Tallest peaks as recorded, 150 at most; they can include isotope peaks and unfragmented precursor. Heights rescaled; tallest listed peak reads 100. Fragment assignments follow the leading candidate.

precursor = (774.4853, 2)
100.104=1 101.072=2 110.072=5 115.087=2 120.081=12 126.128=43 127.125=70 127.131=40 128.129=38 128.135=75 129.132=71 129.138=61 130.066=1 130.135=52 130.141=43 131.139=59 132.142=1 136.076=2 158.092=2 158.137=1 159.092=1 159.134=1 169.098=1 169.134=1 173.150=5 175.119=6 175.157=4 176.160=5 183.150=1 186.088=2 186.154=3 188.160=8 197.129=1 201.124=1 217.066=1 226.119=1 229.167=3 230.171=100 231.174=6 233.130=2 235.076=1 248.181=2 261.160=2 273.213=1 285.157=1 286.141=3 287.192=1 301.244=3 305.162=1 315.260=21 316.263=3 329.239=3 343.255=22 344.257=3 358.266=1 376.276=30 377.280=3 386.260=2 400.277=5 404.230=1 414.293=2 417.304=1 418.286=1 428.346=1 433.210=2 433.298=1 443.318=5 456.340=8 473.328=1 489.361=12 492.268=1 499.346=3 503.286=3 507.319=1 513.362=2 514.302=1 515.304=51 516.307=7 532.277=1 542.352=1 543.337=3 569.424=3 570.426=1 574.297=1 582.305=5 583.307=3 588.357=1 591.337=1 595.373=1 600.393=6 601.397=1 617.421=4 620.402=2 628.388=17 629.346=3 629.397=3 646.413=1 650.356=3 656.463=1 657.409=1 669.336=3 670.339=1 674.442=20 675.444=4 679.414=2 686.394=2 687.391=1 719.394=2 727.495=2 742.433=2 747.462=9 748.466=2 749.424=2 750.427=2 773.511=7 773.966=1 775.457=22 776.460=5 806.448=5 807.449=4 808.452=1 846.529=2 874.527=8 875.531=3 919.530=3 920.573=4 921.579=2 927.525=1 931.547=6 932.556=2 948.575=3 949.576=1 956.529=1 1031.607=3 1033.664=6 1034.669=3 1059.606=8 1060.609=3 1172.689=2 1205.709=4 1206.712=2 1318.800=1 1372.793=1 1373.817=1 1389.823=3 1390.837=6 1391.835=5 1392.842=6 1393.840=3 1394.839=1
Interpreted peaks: 376.276: y1 +K(tmt) | 489.361: y2 +L | 617.421: y3 +Q | 674.442: y4 +G | 920.573: y6 +FV | 1033.664: y7 +L | 1205.709: y9 +GD | 343.255: b1 +(tmt)-I | 400.277: b2 +G | 515.304: b3 +D | 628.388: b4 +L | 874.527: b6 +FV | 931.547: b7 +G | 1059.606: b8 +Q | 1172.689: b9 +L | 358.266: y1-H2O | 600.393: y3-NH3 | 657.409: y4-NH3 | 315.260: a1 | 846.529: a6 | 1031.607: a8 | 158.092: int. GQ-CO | 186.088: int. GQ | 261.160: int. LF | 285.157: int. VGQ | 286.141: int. GDL | 433.210: int. GDLF | 101.072: imm. Q | 120.081: imm. F | 230.171: cleaved tag | 126.128: reporter | 127.125: reporter | 127.131: reporter | 128.129: reporter | 128.135: reporter | 129.132: reporter | 129.138: reporter | 130.135: reporter | 130.141: reporter | 131.139: reporter | 132.142: reporter iso1 | 231.174: cleaved tag iso1 | 316.263: a1 iso1 | 344.257: b1 iso1 | 377.280: y1 iso1 | 516.307: b3 iso1 | 601.397: y3-NH3 iso1 | 629.397: b4 iso1 | 675.444: y4 iso1 | 875.531: b6 iso1 | 921.579: y6 iso1 | 932.556: b7 iso1 | 1034.669: y7 iso1 | 1060.609: b8 iso1 | 1206.712: y9 iso1
Assignment: (tmt)-IGDLFVGQLK(tmt) 99%
PTMs: a TMT 6/10/11-plex tag on the N-terminus and a TMT 6/10/11-plex tag on K10 | Calculated monoisotopic mass: 1546.9489 Da | Precursor error: +4.6 ppm | Bonds covered: 8 of 9 | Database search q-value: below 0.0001 | From protein: Ubiquitin carboxyl-terminal hydrolase 2 (Usp2, O88623) | Position in protein: 425-434
Looks chimeric with: (tmt)-GQVDLVDTM(ox)AFLVIPNSTR/3 at m/z 774.42, with 175.119: y1 | 574.297: y5 | 629.346: b4 | 742.433: b5 | 956.529: b7

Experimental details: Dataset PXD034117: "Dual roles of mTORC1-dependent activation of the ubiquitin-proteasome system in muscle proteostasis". Taxon: Mus musculus. Conditions of this sample: material: skeletal muscle. Proteolysis: trypsin. Measured on Q Exactive HF.